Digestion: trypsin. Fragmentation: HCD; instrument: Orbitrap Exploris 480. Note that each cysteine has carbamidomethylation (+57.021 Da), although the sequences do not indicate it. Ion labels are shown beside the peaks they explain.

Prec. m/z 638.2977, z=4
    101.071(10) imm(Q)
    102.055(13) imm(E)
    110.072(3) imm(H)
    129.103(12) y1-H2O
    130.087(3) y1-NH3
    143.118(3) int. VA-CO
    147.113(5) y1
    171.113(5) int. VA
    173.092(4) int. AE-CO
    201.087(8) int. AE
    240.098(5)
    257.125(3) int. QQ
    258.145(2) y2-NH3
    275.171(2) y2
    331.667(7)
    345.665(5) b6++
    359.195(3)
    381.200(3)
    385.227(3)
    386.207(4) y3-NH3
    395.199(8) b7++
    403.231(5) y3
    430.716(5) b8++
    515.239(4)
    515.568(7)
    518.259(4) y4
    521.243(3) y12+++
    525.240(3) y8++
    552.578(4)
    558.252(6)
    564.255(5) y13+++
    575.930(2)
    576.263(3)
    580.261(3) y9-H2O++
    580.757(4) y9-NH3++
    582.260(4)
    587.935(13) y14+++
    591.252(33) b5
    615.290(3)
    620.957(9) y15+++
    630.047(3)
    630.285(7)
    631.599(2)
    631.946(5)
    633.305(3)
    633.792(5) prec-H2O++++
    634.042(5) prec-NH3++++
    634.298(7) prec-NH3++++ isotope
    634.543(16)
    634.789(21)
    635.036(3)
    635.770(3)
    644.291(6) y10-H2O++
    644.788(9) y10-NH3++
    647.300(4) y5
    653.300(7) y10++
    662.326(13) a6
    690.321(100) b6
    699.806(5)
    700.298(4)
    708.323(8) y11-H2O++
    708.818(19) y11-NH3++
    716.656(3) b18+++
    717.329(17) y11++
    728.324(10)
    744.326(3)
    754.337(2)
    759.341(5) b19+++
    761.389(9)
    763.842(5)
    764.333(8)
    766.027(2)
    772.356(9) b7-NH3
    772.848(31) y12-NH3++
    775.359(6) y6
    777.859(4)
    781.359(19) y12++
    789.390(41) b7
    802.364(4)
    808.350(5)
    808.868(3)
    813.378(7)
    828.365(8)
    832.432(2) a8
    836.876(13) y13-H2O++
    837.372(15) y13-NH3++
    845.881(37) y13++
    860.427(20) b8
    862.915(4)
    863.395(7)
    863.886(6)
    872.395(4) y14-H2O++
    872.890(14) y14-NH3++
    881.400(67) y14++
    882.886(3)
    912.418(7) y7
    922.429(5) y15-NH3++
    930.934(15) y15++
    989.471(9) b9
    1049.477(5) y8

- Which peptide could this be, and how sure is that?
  {"DRDFGVVAEQQQQHHQEDQQK": "confident"}

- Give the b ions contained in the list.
  b5, b6, b7, b8, b9, b18 and b19.

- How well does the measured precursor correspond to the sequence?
  With a calculated m/z of 638.2984, the error comes to -1.0 ppm.

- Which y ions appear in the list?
  y1, y2, y3, y4, y5, y6, y7, y8, y10, y11, y12, y13, y14 and y15.